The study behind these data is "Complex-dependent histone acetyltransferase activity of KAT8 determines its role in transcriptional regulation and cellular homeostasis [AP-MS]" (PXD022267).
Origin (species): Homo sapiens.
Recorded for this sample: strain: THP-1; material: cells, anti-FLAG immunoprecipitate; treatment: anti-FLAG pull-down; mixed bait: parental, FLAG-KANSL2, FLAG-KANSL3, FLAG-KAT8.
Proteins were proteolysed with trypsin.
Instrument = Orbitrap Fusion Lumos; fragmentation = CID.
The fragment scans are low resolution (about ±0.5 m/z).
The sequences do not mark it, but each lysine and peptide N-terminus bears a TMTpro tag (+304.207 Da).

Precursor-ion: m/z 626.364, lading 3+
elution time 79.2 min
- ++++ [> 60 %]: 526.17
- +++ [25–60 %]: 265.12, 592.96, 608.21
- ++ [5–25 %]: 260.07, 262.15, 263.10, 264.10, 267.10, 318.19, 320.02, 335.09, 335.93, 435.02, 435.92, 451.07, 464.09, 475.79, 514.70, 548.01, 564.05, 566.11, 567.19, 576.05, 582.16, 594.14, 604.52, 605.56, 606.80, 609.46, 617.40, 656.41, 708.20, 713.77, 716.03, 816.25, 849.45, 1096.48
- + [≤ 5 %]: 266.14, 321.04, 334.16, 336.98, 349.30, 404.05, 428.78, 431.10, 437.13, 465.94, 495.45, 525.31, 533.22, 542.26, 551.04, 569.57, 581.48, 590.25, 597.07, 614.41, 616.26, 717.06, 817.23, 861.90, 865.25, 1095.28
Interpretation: FIGNLPHEVDK
Confidence: 0.35
Observed mass: 1876.070 Da
Fragment ions:
566.11,y2
604.52,b3-18
606.80,b8^2
656.41,b9^2
849.45,b5